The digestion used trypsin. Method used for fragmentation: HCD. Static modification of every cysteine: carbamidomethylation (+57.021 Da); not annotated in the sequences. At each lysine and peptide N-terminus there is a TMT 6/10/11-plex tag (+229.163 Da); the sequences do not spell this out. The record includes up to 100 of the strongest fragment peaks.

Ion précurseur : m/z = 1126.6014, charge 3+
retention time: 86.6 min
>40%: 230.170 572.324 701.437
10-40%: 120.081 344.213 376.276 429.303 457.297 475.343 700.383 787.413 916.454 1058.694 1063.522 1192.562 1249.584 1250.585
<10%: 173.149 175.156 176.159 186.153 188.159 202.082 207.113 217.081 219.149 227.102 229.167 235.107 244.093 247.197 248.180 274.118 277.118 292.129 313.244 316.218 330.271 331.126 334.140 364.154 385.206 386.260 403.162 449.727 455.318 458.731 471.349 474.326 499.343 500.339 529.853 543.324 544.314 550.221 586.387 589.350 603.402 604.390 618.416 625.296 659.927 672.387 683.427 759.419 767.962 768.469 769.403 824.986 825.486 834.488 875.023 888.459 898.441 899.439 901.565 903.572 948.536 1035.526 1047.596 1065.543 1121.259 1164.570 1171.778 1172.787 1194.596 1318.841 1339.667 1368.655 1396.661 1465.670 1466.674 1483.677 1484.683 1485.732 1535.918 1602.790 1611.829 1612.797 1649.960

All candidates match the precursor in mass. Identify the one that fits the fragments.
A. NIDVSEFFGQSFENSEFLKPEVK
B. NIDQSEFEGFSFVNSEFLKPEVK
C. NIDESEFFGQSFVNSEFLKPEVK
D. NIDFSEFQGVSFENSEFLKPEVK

NIDQSEFEGFSFVNSEFLKPEVK, candidate B.

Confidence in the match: secure, 99%
Annotated peaks:
  120.081 immonium F
  202.082 internal-NS
  207.113 internal-FS-CO
  217.081 internal-SE
  227.102 internal-PE
  230.170 intact tag
  235.107 internal-FS
  244.093 internal-DQ
  274.118 internal-GFS-H2O
  277.118 internal-EF
  292.129 internal-GFS
  316.218 a(1)
  331.126 internal-DQS
  334.140 internal-FEG
  344.213 b(1)
  376.276 y(1)
  429.303 a(2)
  455.318 internal-KP
  457.297 b(2)
  471.349 internal-LK
  475.343 y(2)
  529.853 y(5)++
  572.324 b(3)
  586.387 y(6)++
  604.390 y(3)
  618.416 internal-FLK
  659.927 y(7)++
  672.387 a(4)
  683.427 y(4)-H2O
  700.383 b(4)
  701.437 y(4)
  759.419 a(5)
  767.962 y(9)++
  768.469 y(9)++ isotope
  769.403 b(5)-H2O
  787.413 b(5)
  824.986 y(10)++
  825.486 y(10)++ isotope
  888.459 a(6)
  898.441 b(6)-H2O
  899.439 b(6)-NH3
  916.454 b(6)
  1035.526 a(7)
  1058.694 y(5)
  1063.522 b(7)
  1164.570 a(8)
  1171.778 y(6)
  1172.787 y(6) isotope
  1192.562 b(8)
  1249.584 b(9)
  1250.585 b(9) isotope
  1318.841 y(7)
  1368.655 a(10)
  1396.661 b(10)
  1465.670 b(11)-H2O
  1466.674 b(11)-NH3
  1483.677 b(11)
  1484.683 b(11) isotope